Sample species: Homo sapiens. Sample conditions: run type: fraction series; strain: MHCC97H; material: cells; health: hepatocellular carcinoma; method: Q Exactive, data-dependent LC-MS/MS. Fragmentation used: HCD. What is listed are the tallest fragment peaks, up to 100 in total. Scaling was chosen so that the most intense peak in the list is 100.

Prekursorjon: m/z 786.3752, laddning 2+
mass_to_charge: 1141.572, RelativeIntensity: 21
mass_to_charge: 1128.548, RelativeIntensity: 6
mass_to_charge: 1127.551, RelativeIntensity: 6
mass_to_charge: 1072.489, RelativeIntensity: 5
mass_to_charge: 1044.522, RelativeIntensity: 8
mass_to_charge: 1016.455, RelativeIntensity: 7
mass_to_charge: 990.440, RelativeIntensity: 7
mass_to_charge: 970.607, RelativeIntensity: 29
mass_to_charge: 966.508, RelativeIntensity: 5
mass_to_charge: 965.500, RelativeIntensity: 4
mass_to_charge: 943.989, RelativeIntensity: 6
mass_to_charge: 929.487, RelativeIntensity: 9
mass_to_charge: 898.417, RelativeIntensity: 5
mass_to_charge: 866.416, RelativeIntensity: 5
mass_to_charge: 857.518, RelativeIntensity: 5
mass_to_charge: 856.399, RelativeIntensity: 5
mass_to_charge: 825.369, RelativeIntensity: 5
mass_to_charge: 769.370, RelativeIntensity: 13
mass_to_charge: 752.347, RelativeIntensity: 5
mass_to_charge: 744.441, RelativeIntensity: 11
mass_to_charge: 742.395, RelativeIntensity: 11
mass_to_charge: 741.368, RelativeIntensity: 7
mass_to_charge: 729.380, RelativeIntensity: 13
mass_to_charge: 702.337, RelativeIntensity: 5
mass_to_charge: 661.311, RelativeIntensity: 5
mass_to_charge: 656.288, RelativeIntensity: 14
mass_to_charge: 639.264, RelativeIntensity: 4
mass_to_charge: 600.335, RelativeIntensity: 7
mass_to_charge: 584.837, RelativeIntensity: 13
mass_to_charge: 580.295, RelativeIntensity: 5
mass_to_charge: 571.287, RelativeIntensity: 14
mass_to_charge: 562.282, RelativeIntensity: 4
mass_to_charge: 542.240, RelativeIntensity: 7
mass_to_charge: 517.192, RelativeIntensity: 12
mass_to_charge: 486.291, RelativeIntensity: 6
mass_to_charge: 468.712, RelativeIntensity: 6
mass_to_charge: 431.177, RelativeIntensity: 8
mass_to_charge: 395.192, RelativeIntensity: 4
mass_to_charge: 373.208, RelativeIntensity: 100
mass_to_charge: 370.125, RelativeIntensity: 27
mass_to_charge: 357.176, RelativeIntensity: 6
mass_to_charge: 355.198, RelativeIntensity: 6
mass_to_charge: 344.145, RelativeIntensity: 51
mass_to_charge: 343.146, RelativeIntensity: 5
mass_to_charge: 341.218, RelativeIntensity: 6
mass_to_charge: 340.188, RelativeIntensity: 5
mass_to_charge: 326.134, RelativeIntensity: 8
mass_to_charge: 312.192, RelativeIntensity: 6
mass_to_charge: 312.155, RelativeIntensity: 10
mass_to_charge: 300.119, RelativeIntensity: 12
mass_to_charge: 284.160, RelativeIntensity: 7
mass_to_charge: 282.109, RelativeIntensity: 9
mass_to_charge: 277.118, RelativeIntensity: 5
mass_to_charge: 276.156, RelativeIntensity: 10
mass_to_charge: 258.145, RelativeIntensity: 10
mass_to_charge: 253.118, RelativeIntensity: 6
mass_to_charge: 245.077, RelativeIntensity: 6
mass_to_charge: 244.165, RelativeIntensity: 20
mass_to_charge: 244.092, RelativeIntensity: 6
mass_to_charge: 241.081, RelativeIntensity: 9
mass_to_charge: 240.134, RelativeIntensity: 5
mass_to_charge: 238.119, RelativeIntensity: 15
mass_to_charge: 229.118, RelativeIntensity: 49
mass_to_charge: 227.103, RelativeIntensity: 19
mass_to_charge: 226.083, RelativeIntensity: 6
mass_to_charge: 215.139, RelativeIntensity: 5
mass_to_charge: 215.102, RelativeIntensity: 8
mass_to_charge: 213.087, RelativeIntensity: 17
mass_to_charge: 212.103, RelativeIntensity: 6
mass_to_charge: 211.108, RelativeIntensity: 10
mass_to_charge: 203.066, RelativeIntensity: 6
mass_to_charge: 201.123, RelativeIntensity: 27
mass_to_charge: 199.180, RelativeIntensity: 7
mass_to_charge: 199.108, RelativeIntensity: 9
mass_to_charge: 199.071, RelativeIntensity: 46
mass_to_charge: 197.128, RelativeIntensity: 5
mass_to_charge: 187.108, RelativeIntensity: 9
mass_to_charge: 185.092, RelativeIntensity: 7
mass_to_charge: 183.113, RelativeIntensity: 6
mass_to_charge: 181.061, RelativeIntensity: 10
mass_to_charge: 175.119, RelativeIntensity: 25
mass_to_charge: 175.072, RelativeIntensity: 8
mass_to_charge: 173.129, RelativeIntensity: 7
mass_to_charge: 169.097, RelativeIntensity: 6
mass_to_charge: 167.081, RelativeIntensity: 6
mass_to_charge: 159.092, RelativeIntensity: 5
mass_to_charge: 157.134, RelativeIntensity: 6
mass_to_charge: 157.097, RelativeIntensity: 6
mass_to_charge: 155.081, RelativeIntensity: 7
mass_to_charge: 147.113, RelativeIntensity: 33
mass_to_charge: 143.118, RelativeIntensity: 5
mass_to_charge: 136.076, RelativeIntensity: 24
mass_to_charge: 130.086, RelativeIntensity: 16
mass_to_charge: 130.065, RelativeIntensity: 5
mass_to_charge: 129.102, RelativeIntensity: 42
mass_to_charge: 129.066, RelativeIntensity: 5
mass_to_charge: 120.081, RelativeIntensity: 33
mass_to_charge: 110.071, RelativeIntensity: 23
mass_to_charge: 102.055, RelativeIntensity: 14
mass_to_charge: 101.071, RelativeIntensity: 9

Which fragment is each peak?
ion	m/z
y1	147.113
y2	276.156
y3	373.208
y4	486.291
y5	600.335
y6	729.380
y8	929.487
y9	1044.522
y10	1141.572
y10(2+)	571.287
b2	229.118
b3	344.145
b4	431.177
y1-H2O	129.102
y1-NH3	130.086
y2-H2O	258.145
y3-H2O	355.198
y10-H2O(2+)	562.282
b2-H2O	211.108
b3-H2O	326.134
b8-H2O	825.369
a1	102.055
a2	201.123
internal DSP-H2O	282.109
internal DSP	300.119
internal IPE	340.188
internal LEN	357.176
internal PDSLEN	656.288

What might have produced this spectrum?
- [Acetyl]-SVDSPDSLENIPEK: 0.99

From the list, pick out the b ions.
b2, b3 and b4.

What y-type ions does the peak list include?
y1, y2, y3, y4, y5, y6, y8, y9 and y10.

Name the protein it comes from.
Rho-related GTP-binding protein RhoB (RHOB, P62745), residues 85 to 98.

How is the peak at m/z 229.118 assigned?
The peak at m/z 229.118 is assigned to b2, which represents the first 2 residues (SV), charge 1+.